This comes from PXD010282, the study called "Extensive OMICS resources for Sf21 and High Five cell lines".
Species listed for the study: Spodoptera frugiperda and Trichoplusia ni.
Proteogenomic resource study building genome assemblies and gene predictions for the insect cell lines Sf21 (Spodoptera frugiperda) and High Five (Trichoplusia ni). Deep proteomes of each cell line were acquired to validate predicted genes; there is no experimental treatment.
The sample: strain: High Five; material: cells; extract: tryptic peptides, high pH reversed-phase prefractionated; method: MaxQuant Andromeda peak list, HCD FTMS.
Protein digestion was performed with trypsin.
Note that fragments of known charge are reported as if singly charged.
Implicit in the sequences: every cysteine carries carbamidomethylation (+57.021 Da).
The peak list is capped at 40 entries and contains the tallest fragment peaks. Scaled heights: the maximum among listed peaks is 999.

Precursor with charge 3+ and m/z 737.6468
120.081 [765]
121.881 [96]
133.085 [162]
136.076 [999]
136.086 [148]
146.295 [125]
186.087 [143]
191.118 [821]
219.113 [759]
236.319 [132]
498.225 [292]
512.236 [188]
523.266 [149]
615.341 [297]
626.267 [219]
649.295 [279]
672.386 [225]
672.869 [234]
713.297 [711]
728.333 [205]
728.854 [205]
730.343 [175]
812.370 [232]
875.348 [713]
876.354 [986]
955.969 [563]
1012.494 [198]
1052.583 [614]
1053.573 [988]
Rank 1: AFEPDGLDDFDIYSNM[Oxidation]SMK - 50%; else AFEPDGLDDFDIYSNMSM[Oxidation]K - 40%
Precursor neutral mass: 2209.919 Da
Assigned peaks for the leading candidate: 120.081 (imm(F)); 136.076 (imm(Y)); 191.118 (a_2); 219.113 (b_2); 626.267 (y_5); 649.295 (y_6-CH4SO); 713.297 (y_6); 730.343 (b_7); 875.348 (y_15-NH3²⁺); 876.354 (y_7)